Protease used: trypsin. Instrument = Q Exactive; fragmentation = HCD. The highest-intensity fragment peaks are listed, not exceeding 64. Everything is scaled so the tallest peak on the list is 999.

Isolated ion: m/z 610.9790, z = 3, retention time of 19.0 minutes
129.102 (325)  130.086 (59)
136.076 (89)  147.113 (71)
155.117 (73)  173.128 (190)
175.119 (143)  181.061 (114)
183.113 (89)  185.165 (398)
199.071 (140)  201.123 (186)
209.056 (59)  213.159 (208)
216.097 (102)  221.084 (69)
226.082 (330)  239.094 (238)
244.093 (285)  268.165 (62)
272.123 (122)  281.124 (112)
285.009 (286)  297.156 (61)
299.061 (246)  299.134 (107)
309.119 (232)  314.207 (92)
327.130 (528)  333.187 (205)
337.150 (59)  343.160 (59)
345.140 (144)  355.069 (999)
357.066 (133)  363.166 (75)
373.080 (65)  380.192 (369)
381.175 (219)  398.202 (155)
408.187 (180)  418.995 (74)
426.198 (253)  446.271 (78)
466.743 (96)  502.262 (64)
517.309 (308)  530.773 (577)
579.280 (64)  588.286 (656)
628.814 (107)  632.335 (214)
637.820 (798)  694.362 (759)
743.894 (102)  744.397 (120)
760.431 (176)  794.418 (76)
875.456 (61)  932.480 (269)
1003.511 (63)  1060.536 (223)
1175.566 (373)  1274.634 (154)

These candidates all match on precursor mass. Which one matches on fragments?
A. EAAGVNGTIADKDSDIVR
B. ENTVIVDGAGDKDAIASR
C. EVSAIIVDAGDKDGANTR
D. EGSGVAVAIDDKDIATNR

Which one? B, ENTVIVDGAGDKDAIASR. Matched b and y ions stand at 2 for A, 22 for B, 1 for C and 3 for D.

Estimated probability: 0.99
Fragment annotation: 637.820 [y13^2] | 694.362 [y14^2] | 588.286 [y12^2] | 530.773 [y11^2] | 327.130 [b3-H2O] | 185.165 [int VI-CO] | 1175.566 [y12] | 226.082 [b2-H2O] | 517.309 [y5] | 244.093 [b2] | 932.480 [y9] | 426.198 [b4-H2O] | 1060.536 [y11] | 632.335 [y6] | 213.159 [int VI] | 333.187 [y3] | 173.128 [int TV-CO] | 201.123 [int TV] | 760.431 [y7] | 1274.634 [y13] | 345.140 [b3] | 175.119 [y1] | 272.123 [int VDG] | 744.397 [y15^2 isotope] | 628.814 [y13-H2O^2] | 743.894 [y15^2] | 216.097 [a2] | 466.743 [y9^2] | 314.207 [int TVI] | 183.113 [int TV-H2O] | 446.271 [y4] | 794.418 [y16^2] | 579.280 [y12-H2O^2] | 502.262 [y10^2] | 1003.511 [y10] | 875.456 [y8] | 343.160 [int VDGA]